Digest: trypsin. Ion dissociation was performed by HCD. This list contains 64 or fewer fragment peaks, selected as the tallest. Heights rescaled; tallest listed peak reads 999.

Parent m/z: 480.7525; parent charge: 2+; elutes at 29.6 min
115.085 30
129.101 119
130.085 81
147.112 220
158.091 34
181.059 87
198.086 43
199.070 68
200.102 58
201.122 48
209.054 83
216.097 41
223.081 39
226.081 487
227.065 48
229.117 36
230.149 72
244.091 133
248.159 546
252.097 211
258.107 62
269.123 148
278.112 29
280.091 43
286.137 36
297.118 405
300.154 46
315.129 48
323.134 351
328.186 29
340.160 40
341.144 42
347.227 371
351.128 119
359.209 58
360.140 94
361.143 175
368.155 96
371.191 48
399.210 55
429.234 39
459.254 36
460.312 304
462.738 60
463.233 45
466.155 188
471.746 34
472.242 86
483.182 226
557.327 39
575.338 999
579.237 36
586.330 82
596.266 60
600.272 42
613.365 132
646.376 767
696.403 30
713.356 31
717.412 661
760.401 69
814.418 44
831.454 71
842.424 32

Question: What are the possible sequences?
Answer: ENAADIVTK (near certain, 99%)

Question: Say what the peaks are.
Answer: 147.112 [y_1], 248.159 [y_2], 347.227 [y_3], 460.312 [y_4], 575.338 [y_5], 646.376 [y_6], 717.412 [y_7], 359.209 [y_7^2], 831.454 [y_8], 244.091 [b_2], 315.129 [b_3], 129.101 [y_1-H2O], 130.085 [y_1-NH3], 230.149 [y_2-H2O], 557.327 [y_5-H2O], 226.081 [b_2-H2O], 227.065 [b_2-NH3], 297.118 [b_3-H2O], 368.155 [b_4-H2O], 483.182 [b_5-H2O], 596.266 [b_6-H2O], 216.097 [a_2], 471.746 [precursor-H2O^2], 472.242 [precursor-NH3^2], 201.122 [int(VT)], 229.117 [int(DI)], 258.107 [int(AAD)], 300.154 [int(ADI)], 328.186 [int(DIV)], 371.191 [int(AADI)], 429.234 [int(DIVT)]

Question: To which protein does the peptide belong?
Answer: Inositol-1-monophosphatase (RHTO0S_26e01332g, A0A061BHH4, Rhodotorula toruloides), residues 54 to 62; it is shared, with other genes numbering 3.

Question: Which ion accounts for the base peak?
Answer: The identity of the m/z 575.338 peak is y_5: the last 5 residues (DIVTK), charge 1+.

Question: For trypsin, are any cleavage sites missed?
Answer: None were missed.

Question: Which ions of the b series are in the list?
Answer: b2 and b3.